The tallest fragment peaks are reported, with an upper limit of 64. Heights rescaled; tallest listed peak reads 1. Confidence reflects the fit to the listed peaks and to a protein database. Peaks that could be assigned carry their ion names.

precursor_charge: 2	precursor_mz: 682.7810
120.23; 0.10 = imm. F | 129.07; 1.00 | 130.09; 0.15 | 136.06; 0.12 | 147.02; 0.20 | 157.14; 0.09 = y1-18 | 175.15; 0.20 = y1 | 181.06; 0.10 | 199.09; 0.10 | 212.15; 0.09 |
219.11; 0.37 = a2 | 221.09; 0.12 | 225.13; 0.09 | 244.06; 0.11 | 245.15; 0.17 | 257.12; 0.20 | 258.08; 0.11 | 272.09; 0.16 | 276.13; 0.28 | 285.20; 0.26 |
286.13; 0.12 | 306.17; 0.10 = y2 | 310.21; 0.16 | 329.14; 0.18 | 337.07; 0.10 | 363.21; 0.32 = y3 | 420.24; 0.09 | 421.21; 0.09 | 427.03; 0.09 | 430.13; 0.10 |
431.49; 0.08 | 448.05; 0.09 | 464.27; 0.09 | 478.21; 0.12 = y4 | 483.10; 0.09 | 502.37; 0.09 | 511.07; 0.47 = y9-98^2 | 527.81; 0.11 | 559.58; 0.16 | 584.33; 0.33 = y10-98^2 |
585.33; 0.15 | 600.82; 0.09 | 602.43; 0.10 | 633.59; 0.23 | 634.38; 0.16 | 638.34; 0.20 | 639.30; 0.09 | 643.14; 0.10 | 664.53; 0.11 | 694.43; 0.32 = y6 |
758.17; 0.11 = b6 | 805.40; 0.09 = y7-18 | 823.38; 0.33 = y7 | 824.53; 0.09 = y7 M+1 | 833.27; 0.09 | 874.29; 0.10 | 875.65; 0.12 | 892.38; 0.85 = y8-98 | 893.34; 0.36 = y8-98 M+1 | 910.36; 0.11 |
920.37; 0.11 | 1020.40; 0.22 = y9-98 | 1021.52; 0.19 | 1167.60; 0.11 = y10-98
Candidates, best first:
#1 VFKS(ph)ESEDGMR - 0.98
Mods: phosphorylation on S4 | Molecular formula: C53H86N15O23PS | Share of listed intensity explained: 40% | Bond coverage: 7 of 10 | Protein match: Sodium channel protein type 8 subunit alpha (Scn8a, Q9WTU3) | Residues: 515-525 | Species: Mus musculus | Order not fixed by the main ion series: V1-S4

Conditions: Material from Mus musculus was analysed. Spectra were acquired on Orbitrap Fusion Lumos. Low-resolution MS/MS; allow 0.5 m/z on fragment masses.